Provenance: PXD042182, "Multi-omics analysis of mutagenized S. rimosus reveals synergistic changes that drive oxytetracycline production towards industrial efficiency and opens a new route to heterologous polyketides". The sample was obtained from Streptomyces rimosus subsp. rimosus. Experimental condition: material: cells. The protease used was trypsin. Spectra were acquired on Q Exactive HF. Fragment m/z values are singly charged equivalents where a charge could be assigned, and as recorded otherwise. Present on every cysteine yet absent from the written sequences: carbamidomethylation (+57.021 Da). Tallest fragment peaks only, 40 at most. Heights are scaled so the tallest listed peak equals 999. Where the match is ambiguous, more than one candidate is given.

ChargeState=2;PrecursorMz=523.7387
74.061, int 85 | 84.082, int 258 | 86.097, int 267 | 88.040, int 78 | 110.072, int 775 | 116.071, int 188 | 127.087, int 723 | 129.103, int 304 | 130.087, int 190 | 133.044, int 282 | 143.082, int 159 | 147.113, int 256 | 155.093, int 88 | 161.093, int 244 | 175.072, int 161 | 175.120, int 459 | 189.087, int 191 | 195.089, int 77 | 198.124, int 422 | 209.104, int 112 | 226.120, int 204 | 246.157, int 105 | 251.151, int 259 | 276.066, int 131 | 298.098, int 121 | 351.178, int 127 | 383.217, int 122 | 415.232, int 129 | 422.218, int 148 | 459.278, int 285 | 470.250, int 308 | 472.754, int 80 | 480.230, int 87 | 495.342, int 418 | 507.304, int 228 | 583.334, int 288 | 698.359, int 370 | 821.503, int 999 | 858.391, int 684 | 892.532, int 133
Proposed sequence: STCDLSHAR (prob. 99%)
Modified residues: only the fixed ones; Molecular formula: C40H67N15O16S; Backbone bonds with an ion: 8 of 8; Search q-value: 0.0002; Source protein: Protein phosphatase 2C-like protein (SRIMR7_12865, A0ABY3Z3J3); Residues: 92-100; Taxon: Streptomyces rimosus; Neutral mass: 1045.463 Da
Fragment ions: imm(T) 74.061, imm(L/I) 86.097, imm(D) 88.040, imm(H) 110.072, imm(C(cam)) 133.044, a2 161.093, y1 175.120, b2 189.087, y2 246.157, y3 383.217, y4 470.250, y8^2+ 480.230, y5 583.334, y6 698.359, y7 858.391